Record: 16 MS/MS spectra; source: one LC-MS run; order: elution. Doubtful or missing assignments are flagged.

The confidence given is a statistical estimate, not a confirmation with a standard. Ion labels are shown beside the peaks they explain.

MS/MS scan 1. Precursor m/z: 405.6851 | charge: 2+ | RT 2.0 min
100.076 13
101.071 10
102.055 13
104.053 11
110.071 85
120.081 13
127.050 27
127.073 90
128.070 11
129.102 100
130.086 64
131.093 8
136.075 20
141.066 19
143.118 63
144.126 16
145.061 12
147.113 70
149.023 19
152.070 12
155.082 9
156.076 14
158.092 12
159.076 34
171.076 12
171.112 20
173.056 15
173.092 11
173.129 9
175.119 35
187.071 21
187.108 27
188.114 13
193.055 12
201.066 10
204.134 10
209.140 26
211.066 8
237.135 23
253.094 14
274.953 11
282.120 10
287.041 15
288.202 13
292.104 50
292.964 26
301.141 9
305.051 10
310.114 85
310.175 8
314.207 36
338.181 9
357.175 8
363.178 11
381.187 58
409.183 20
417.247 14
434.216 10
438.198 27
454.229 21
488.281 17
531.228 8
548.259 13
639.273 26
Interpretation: none found

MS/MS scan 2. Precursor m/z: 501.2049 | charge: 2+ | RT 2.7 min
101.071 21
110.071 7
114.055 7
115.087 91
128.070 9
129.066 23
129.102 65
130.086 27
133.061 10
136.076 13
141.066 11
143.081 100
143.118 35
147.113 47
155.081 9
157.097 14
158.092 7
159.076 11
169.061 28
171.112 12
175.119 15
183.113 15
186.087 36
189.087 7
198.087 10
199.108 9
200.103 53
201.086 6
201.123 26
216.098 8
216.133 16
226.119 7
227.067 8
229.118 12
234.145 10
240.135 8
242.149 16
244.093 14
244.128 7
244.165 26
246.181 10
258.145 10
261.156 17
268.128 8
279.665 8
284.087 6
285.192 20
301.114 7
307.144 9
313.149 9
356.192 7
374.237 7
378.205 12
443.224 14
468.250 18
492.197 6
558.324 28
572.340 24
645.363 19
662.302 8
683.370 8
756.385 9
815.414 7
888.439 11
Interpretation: unidentified

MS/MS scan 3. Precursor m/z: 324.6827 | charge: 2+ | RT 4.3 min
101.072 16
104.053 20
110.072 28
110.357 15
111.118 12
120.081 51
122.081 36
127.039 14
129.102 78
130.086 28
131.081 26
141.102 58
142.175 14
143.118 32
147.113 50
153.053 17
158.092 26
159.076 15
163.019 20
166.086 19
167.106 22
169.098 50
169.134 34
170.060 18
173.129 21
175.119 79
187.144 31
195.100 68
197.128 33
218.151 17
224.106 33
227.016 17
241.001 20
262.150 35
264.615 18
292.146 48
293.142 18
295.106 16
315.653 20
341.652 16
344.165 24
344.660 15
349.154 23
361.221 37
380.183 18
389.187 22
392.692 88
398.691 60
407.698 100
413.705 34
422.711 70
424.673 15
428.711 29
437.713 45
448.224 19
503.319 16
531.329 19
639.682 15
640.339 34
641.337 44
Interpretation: unknown

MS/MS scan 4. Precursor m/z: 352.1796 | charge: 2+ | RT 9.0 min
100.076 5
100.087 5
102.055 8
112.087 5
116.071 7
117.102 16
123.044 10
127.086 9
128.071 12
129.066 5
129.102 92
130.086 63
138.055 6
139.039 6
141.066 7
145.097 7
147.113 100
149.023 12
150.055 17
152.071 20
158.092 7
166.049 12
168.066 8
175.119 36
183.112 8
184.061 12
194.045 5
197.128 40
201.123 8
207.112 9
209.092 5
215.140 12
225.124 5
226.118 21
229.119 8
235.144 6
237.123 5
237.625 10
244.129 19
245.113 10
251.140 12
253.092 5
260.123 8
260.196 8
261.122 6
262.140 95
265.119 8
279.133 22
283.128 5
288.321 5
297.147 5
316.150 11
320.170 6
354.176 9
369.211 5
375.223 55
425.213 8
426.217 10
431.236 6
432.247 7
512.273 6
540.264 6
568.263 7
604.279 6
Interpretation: unassigned

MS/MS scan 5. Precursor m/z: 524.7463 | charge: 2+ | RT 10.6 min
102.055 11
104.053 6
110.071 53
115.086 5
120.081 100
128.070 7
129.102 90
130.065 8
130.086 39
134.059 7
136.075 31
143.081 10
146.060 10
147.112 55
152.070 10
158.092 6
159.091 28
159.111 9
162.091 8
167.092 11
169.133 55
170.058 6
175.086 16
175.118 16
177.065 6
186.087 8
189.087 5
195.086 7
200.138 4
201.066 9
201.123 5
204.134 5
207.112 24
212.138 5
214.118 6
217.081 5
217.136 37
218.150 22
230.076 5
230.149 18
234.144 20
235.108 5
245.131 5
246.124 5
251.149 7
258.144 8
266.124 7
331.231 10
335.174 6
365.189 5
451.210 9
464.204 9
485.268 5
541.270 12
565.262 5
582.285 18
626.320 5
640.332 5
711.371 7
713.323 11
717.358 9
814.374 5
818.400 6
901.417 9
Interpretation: no confident match

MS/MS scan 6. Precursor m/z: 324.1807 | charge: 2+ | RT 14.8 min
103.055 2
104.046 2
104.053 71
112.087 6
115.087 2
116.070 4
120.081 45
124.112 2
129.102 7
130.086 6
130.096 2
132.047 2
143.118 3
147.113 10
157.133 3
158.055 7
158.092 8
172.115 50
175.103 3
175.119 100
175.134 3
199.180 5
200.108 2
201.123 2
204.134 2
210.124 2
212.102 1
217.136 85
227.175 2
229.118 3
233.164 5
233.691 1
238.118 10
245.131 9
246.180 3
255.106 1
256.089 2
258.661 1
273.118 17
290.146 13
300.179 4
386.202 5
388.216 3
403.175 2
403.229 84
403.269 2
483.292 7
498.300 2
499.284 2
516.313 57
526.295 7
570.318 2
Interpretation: unassigned

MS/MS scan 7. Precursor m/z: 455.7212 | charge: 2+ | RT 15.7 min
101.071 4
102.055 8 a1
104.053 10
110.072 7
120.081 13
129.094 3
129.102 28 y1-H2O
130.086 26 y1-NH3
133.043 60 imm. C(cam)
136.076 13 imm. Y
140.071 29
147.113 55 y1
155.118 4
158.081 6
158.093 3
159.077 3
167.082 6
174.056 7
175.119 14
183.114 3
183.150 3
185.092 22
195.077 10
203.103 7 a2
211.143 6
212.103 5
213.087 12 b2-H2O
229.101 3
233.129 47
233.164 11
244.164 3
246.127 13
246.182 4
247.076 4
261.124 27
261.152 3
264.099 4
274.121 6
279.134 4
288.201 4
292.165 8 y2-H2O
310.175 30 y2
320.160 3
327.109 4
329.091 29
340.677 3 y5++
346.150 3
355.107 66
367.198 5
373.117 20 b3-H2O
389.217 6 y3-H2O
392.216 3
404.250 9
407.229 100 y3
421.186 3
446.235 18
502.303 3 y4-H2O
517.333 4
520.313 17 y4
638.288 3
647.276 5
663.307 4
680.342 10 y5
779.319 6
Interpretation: ETC[Carbamidomethyl]LPYK (prob. 95%)

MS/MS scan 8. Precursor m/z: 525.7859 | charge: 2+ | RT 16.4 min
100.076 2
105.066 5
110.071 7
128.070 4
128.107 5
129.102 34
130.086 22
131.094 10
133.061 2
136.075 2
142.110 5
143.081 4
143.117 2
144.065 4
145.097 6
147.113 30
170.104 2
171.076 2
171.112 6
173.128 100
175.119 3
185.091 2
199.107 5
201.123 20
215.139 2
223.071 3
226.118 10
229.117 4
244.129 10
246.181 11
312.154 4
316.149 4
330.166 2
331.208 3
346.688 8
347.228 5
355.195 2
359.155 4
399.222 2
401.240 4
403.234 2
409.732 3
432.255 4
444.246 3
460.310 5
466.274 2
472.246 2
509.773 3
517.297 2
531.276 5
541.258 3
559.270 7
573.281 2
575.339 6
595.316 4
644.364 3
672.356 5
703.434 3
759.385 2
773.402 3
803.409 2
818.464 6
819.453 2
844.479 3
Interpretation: not identified

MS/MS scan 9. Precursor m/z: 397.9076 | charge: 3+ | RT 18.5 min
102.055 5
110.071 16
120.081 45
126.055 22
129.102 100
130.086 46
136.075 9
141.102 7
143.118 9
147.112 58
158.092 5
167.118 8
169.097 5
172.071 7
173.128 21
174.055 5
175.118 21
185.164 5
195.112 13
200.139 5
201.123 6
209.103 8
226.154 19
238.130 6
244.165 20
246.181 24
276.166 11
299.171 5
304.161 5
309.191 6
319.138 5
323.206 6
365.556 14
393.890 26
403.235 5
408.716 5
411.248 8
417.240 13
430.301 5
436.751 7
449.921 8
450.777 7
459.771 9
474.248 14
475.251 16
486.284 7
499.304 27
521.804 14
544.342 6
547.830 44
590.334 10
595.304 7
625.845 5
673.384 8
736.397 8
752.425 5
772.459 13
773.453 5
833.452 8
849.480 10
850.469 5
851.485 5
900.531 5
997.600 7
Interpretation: unknown

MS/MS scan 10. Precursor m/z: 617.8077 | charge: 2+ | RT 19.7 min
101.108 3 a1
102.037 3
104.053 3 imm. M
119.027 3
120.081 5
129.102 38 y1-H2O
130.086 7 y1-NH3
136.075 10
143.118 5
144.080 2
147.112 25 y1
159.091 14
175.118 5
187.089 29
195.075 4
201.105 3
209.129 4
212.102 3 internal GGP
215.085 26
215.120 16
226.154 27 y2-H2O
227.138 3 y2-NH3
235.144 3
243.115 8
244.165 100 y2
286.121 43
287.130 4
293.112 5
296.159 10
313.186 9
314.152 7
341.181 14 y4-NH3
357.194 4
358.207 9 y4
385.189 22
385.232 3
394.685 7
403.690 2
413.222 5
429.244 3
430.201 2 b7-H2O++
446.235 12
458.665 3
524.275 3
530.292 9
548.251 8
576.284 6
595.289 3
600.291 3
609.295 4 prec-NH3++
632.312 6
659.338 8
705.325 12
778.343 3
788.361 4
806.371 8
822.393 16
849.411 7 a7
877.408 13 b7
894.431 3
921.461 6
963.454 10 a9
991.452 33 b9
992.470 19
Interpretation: KEM[Oxidation]SKQEGGPK (prob. 30%)

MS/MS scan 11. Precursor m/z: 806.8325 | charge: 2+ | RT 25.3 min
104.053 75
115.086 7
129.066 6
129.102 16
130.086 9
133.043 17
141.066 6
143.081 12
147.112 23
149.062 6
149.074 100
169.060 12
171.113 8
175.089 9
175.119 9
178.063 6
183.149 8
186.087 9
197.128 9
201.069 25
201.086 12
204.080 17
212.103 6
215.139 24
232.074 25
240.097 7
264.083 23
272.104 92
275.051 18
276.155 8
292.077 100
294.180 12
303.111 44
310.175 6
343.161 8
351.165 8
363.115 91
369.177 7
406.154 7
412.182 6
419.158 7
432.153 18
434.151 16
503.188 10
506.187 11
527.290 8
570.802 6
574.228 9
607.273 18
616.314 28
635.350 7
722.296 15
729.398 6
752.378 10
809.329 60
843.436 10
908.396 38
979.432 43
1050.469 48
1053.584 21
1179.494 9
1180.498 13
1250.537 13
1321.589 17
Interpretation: no peptide assigned

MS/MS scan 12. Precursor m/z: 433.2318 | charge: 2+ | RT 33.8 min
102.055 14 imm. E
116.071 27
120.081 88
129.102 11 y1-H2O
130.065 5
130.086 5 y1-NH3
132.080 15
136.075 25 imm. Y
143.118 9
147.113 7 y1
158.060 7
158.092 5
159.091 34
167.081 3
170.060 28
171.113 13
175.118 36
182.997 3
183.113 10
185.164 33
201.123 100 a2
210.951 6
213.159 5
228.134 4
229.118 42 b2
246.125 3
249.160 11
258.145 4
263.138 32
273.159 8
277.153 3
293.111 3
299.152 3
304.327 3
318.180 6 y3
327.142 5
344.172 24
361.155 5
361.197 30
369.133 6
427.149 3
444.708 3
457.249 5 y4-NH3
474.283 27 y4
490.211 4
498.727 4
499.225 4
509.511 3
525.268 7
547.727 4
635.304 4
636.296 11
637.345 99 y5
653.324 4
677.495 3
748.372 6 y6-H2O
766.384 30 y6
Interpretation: VEYRGNK (prob. 85%)

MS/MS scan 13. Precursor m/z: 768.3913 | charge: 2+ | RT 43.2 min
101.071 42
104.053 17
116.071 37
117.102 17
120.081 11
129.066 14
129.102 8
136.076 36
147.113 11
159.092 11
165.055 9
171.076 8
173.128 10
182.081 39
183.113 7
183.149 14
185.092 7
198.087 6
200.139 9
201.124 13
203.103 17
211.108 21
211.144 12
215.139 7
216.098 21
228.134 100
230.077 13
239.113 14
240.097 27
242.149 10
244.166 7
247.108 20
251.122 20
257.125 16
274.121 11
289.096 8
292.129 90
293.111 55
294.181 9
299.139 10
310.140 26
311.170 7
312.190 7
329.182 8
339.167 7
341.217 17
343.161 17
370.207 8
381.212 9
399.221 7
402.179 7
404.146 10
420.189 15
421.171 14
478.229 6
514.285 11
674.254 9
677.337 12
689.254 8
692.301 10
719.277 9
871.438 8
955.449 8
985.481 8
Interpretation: unassigned

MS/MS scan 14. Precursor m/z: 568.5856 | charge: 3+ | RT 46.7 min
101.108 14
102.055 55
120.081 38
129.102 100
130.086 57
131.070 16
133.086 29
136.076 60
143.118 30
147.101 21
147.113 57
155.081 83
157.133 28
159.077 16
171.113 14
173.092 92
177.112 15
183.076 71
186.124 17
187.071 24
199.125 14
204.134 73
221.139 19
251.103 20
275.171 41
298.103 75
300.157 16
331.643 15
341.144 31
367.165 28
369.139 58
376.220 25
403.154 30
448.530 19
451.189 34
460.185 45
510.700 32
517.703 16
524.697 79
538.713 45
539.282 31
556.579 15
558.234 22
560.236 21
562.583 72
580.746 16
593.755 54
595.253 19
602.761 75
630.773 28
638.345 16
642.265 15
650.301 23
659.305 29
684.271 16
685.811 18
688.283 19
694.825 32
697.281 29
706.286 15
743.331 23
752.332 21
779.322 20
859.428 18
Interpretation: no peptide assigned

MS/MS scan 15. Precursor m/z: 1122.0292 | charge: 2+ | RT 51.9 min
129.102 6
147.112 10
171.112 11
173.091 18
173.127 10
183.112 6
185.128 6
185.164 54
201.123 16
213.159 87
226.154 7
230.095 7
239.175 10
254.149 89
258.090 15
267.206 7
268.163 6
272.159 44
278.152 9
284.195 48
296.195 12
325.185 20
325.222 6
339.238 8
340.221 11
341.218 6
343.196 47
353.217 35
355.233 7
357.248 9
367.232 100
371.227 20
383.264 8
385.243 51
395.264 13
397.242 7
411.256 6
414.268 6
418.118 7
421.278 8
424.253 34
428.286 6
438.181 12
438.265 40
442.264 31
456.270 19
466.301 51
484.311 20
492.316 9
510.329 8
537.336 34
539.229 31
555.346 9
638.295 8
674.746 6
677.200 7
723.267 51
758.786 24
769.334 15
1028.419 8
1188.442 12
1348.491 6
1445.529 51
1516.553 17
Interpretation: no reliable match

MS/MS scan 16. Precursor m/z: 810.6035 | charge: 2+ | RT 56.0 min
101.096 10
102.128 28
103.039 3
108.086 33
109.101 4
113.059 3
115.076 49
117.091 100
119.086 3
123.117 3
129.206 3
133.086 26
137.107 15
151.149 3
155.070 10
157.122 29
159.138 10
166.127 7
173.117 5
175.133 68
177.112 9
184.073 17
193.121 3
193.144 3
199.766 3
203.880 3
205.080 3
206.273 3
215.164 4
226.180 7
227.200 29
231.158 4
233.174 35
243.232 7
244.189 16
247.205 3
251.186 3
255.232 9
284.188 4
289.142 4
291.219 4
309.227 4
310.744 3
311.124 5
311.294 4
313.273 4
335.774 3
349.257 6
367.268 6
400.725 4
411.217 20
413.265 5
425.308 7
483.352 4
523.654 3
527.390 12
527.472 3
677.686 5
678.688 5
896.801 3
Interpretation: none found

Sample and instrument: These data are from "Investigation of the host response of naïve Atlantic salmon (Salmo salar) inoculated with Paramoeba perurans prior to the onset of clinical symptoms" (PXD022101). The biological source of the sample is Salmo salar. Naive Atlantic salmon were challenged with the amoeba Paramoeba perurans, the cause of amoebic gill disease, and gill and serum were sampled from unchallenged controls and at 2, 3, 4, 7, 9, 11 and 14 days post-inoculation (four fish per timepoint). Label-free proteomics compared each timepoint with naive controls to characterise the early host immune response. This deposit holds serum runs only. Proteins were subjected to digestion with trypsin. How were the spectra acquired? On Q Exactive, using HCD.